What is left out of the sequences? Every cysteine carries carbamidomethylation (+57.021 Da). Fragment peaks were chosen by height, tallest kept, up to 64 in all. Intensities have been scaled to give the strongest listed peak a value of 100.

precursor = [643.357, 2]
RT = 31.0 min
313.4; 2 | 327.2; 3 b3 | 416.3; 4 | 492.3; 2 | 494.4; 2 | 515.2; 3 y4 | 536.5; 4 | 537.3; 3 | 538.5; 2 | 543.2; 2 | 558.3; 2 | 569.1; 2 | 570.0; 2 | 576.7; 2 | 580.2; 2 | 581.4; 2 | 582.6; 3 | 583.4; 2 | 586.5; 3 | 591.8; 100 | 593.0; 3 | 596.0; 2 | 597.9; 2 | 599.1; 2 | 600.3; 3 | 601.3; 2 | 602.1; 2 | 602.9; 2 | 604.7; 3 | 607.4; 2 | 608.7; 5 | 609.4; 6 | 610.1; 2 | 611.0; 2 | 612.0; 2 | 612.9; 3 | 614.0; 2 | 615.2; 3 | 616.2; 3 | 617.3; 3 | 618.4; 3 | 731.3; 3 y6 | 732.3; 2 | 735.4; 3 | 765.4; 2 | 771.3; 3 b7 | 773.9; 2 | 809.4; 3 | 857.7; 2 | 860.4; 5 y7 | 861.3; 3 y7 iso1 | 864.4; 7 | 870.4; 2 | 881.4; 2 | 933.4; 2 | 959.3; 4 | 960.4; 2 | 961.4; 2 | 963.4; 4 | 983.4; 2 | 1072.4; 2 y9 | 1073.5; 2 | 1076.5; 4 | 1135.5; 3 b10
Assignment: NVLVESEHQVK[Label:2H(4)] - very likely
Theoretical neutral mass: 1284.6976 Da; Share of listed intensity explained: 9%; Backbone bonds with an ion: 6 of 10; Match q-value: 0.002; Residues the ladder does not order: N1-V2, S6-E7, H8-V10

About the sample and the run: The material is from Homo sapiens. The study identifies interaction partners of the retromer-associated sorting nexin SNX3 in human cells to understand how SNX3-retromer sorts the Wnt chaperone Wntless. GFP, GFP-SNX3 and GFP-SNX12 expressing RPE-1 cells were SILAC-labelled, immunoisolated with GFP traps, pooled and analysed together in one multiplexed LC-MS/MS dataset. The sample: strain: RPE-1; material: cell lysate; extract: GFP nanotrap immunoprecipitation; silac channels: GFP (light), GFP-SNX3 (medium), GFP-SNX12 (heavy). Cleaved with trypsin. Fragment spectra were generated by CID and measured on LTQ Orbitrap Velos. Fragment masses are of low resolution, good to about 0.5 m/z.